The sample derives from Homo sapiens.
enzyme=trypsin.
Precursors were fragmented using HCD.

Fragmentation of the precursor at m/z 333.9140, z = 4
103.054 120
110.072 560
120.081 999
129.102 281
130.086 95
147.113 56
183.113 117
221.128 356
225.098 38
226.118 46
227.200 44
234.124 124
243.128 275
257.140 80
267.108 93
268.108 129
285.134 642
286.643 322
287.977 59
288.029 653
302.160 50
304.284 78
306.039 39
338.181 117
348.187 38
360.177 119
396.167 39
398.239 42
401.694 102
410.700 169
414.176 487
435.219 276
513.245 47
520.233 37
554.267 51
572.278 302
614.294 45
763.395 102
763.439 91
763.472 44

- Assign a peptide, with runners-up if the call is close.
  {"FHEVTFHSSNK": "firm"}

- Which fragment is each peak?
  - 110.072: imm H
- 120.081: imm F
- 129.102: y1-18
- 130.086: y1-17
- 147.113: y1
- 225.098: int. HS
- 257.140: a2
- 267.108: int. HE
- 285.134: b2
- 286.643: y5^2
- 348.187: y3
- 360.177: y6^2
- 396.167: b3-18
- 401.694: y7-18^2
- 410.700: y7^2
- 414.176: b3
- 435.219: y4
- 513.245: b4
- 554.267: y5-18
- 572.278: y5
- 614.294: b5

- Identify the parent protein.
  Retroelement silencing factor 1 (RESF1, Q9HCM1), residues 1299 to 1309.

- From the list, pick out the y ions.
  y1, y3, y4, y5, y6 and y7.

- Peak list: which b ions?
  b2, b3, b4 and b5.